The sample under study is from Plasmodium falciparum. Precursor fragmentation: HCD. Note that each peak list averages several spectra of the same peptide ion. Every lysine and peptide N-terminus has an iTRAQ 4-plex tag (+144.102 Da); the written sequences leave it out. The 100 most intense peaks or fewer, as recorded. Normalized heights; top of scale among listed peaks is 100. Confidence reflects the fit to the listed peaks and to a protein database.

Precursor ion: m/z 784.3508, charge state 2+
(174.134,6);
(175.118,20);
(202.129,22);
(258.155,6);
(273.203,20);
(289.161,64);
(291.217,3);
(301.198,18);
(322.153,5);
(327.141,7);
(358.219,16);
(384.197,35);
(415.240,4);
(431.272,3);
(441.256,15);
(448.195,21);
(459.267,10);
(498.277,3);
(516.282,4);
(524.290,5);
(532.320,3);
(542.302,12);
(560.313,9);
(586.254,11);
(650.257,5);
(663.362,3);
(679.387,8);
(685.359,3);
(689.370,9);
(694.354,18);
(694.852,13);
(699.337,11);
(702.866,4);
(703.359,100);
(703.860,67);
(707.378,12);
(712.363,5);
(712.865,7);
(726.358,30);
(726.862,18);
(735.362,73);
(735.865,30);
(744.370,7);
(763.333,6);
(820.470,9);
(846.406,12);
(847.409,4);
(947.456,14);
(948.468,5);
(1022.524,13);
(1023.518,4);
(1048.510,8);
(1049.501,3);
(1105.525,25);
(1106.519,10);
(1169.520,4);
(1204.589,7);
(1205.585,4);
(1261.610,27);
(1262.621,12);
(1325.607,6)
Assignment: GVGTTFLSDGS[Phospho]M[Oxidation]R
Estimated probability: 98%
Mods: phosphorylation on S11 and oxidation on M12 | Calculated mass: 1566.6871 Da | Backbone bonds with an ion: 10 of 12 | Residues whose order the peaks leave open: S8-D9, G10-S11
Peak labels:
y1	175.118
y2	322.153
b1	202.129
b2	301.198
b3	358.219
b4	459.267
b5	560.313
b6	707.378
b7	820.470
b9	1022.524
y2-64	258.155
y4-98	448.195
y6-98	650.257
y7-98	763.333
y11-98	1169.520
b4-18	441.256
b5-18	542.302
b6-18	689.370
a1	174.134
a2	273.203
a4	431.272
a5	532.320
a6	679.387
precursor-98^2+	735.362
precursor-98^2+ isotope	735.865
b9 isotope	1023.518